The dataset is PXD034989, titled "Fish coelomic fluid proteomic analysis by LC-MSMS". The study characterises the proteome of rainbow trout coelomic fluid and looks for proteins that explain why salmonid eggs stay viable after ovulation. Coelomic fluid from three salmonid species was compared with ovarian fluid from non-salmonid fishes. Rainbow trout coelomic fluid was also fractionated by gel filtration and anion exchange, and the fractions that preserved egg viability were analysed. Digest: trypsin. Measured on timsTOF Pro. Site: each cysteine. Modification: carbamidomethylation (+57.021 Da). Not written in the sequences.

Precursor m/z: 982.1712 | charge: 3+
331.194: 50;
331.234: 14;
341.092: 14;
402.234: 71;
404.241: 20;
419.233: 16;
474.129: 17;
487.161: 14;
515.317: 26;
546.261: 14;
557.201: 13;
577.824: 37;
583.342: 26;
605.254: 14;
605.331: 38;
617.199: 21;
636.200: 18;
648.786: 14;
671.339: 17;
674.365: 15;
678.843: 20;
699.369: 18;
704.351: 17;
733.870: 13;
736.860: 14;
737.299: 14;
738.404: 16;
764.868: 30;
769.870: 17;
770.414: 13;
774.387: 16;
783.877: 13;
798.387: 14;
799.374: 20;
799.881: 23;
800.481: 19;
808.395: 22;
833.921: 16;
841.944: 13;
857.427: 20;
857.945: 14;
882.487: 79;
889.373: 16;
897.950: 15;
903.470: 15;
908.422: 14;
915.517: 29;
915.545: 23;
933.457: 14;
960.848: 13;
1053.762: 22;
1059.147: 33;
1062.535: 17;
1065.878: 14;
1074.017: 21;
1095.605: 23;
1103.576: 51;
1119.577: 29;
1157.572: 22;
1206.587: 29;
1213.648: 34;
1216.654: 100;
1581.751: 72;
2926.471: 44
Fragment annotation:
ion	m/z
y3 +PSK	331.194
y4 +A	402.234
y5 +L	515.317
y8 +LAT	800.481
y9 +D	915.517
y11 +GM	1103.576
y12 +L	1216.654
b6	583.342
b9 +DAL	882.487
b11 +VN	1095.605
ID: VPTLATDALVNGGM[Oxidation]DGSILGMDLATLAPSK, 90%
Explained intensity: 30%; Backbone bonds with an ion: 10 of 29; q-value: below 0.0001; Protein: N-acetylmuramoyl-L-alanine amidase (LOC106564993, A0A1S3L7S4); Location: 187-216; Observed mass: 2943.492 Da; Order not fixed by the main ion series: V1-T6, D7-L9, V10-N11, G12-I18, G20-M21, L23-T25, P28-K30